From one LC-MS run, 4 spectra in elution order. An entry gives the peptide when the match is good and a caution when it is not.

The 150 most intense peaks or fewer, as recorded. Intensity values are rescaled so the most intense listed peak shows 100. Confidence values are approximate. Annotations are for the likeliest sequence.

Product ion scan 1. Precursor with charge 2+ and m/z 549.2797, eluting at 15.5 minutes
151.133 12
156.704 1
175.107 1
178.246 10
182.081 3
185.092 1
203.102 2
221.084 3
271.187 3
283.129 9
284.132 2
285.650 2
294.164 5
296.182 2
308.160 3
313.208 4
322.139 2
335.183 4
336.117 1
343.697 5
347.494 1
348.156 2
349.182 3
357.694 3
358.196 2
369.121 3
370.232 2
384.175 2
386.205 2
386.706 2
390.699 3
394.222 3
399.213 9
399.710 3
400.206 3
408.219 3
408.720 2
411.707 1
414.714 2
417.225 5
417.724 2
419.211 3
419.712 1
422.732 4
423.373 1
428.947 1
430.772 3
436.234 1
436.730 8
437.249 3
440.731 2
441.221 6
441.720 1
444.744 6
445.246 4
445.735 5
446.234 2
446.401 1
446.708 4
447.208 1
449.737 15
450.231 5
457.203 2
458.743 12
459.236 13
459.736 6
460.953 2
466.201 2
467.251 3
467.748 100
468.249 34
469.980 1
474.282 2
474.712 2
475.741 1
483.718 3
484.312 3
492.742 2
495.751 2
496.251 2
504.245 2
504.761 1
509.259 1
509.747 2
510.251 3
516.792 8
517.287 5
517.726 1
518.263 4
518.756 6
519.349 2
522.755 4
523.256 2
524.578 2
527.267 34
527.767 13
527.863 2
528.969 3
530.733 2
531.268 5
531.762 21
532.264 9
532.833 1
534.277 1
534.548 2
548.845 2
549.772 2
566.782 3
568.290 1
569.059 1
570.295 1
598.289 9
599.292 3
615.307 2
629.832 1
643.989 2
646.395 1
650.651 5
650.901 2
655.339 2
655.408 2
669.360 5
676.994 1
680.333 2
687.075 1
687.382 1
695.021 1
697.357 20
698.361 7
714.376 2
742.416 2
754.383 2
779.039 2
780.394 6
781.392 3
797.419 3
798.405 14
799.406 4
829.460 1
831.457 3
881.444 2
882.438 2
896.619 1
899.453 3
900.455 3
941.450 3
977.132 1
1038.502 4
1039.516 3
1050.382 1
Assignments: y1 +Y 182.081; y2 +T 283.129; y3 +T 384.175; y8 941.450; b2 +RR 313.208; b3 +G 370.232; b5 +NM 615.307; b5^2 308.160; b6 +V 714.376; b6^2 357.694; b7^2 +T 408.219; b8^2 +T 458.743; b2-NH3 296.182; b4-NH3 467.251; b5-NH3 598.289; b6-NH3 697.357; b6-NH3^2 349.182; b7-H2O 797.419; b7-NH3 798.405; b7-H2O^2 399.213; b8-NH3 899.453; b8-H2O^2 449.737; b8-NH3^2 450.231; y2 iso1 284.132; b6^2 iso1 358.196; b7^2 iso1 408.720; b5-NH3 iso1 599.292; b6-NH3 iso1 698.361; b7-NH3 iso1 799.406; b8-NH3 iso1 900.455
Peptide matches: {"RRGNMVTTY": "almost certain"}
Chemical formula: C45H76N16O14S
From protein: DnaJ homolog subfamily B member 9 (DNAJB9, Q9UBS3)
Taxon: Homo sapiens
Observed mass: 1096.545 Da

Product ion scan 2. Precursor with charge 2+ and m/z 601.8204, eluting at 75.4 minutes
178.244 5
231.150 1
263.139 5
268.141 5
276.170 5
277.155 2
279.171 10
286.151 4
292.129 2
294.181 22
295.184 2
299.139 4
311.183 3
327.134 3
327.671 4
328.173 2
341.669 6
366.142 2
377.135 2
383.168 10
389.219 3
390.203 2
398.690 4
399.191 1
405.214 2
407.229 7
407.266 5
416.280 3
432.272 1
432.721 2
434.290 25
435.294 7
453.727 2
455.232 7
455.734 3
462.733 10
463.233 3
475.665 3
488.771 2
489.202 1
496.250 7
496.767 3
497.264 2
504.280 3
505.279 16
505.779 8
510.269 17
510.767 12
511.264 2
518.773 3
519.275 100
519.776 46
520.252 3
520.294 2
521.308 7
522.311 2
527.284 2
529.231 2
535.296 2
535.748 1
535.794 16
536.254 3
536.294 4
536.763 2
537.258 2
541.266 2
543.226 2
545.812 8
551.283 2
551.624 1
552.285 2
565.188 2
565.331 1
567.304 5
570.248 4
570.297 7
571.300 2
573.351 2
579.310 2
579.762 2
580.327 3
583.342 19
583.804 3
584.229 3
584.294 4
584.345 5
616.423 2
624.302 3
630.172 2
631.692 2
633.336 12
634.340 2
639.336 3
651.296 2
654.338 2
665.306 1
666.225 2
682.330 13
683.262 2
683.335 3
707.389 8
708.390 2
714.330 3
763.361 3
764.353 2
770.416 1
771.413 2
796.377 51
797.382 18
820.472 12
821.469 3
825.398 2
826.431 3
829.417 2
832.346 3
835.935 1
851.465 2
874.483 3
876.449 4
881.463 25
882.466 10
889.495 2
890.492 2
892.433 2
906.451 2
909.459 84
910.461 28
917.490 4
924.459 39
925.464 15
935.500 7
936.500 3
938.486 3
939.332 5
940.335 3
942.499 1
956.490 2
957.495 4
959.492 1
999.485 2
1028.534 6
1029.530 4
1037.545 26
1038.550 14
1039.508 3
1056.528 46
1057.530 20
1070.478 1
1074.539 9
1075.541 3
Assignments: y2 +FK 294.181; y3 +I 407.266; y4 +N 521.308; y5 +W 707.389; y6 +L 820.472; y7 +D 935.500; b2 +[Gln->pyro-Glu]-QR 268.141; b3 +D 383.168; b4 +L 496.250; b5 +W 682.330; b5^2 341.669; b6 +N 796.377; b6^2 398.690; b7 +I 909.459; b7^2 455.232; b8 +F 1056.528; y2-H2O 276.170; y2-NH3 277.155; y4-NH3 504.280; y7-H2O 917.490; b3-NH3 366.142; b5-NH3 665.306; b7-NH3 892.433; b8-NH3 1039.508; b8-NH3^2 520.252; a5 654.338; a7 881.463; a8 1028.534; int. RDLW 571.300; y2 iso1 295.184; b6^2 iso1 399.191; b7^2 iso1 455.734; y4 iso1 522.311; b5 iso1 683.335; y5 iso1 708.390; b6 iso1 797.382; y6 iso1 821.469; a7 iso1 882.466; b7 iso1 910.461; y7 iso1 936.500; a8 iso1 1029.530; b8 iso1 1057.530
Peptide matches: {"[Gln->pyro-Glu]-QRDLWNIFK": "almost certain"}
Chemical formula: C57H83N15O14
From protein: L-selectin (SELL, P14151)
Taxon: Homo sapiens
Observed mass: 1201.626 Da

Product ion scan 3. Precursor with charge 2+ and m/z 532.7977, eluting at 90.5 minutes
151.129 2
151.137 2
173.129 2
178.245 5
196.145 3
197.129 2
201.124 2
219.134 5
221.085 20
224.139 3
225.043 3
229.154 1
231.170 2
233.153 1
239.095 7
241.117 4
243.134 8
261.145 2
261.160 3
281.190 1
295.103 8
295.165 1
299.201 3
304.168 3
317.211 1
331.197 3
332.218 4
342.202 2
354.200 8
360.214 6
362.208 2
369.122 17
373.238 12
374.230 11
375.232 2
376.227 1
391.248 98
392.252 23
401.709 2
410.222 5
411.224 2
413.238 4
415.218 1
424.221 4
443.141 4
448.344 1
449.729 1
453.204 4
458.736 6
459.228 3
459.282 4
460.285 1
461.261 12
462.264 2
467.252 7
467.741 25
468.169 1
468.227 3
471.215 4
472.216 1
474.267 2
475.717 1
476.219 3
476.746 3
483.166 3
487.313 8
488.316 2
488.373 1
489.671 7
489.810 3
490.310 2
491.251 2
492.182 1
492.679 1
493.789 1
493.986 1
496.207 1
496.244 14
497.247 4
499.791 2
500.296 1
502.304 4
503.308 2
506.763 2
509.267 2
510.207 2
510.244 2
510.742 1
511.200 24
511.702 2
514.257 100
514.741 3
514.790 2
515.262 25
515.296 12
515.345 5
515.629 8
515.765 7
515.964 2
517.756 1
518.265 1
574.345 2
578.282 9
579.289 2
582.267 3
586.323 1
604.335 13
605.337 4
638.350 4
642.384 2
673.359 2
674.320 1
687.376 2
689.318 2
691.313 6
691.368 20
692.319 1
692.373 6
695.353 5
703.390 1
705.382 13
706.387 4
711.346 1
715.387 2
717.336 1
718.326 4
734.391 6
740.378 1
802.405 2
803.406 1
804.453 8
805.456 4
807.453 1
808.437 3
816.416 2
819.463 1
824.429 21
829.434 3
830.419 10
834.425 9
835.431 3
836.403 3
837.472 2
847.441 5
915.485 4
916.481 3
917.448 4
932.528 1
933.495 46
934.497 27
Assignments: y2 +VL 231.170; y3 +E 360.214; y4 +T 461.261; y5 +L 574.345; y6 +E 703.390; b2 +FL 261.160; b3 +T 362.208; b4 +E 491.251; b5 +L 604.335; b6 +T 705.382; b7 +E 834.425; b8 +V 933.495; y3-H2O 342.202; b5-H2O 586.323; b6-H2O 687.376; b7-H2O 816.416; b8-H2O 915.485; y4 iso1 462.264; b5 iso1 605.337; b6 iso1 706.387; b7 iso1 835.431; b8-H2O iso1 916.481; b8 iso1 934.497
Peptide matches: {"FLTELTEVL": "almost certain"}
Chemical formula: C50H81N9O16
From protein: Metalloreductase STEAP4 (STEAP4, Q687X5)
Taxon: Homo sapiens
Observed mass: 1063.581 Da

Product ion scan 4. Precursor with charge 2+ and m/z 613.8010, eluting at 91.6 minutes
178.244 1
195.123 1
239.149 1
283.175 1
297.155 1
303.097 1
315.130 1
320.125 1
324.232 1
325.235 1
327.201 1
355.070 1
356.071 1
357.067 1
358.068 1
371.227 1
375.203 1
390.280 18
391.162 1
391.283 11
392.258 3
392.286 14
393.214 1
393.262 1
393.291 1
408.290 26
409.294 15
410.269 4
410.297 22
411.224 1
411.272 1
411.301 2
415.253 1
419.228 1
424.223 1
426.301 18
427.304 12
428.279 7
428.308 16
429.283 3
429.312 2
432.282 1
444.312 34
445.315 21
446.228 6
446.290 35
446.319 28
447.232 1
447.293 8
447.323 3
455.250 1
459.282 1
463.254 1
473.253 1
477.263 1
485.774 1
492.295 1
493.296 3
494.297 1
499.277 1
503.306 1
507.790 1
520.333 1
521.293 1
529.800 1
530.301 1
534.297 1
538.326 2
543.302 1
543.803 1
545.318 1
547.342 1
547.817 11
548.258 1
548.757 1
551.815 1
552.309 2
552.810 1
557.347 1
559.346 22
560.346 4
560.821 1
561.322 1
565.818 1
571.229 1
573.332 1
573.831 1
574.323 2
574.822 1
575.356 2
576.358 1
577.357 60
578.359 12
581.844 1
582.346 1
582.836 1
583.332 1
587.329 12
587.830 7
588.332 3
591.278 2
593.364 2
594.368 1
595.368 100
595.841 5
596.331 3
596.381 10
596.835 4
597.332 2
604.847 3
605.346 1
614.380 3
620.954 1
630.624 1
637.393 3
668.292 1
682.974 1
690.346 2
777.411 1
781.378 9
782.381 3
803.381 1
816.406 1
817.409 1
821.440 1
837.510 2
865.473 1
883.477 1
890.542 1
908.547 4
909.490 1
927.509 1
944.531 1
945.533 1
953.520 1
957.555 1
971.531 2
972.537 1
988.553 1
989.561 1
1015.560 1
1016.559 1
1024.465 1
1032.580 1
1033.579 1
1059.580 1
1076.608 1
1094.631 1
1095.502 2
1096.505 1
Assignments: y4 446.228; y7 +DEI 803.381; b3 +YLF 424.223; b5 +DE 668.292; b6 +I 781.378; b8 +DQ 1024.465; b9 +A 1095.502; y4 iso1 447.232; b6 iso1 782.381; b9 iso1 1096.505
Peptide matches: {"YLFDEIDQAL": "about even"}
Observed mass: 1225.587 Da

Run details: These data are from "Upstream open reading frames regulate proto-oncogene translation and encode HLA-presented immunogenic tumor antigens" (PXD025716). The material is from Homo sapiens. HLA class I immunoaffinity purification with pan-HLA antibody W6/32 from CD34-enriched progenitor cells; peptides separated on 25 cm PepMap nano-LC column, 90 min gradient, Orbitrap Fusion Lumos, data-dependent top-speed CID, m/z 400–650. Recorded for this sample: material: CD34-enriched hematopoietic progenitor cells from mobilized blood; clinical group: benign (no hematological malignancy); extract: HLA class I peptides (W6/32 immunoaffinity); method: nano-LC-MS/MS, Orbitrap Fusion Lumos, CID, positive. Data were acquired on peptides that had not been treated with a protease. Fragmentation method: CID.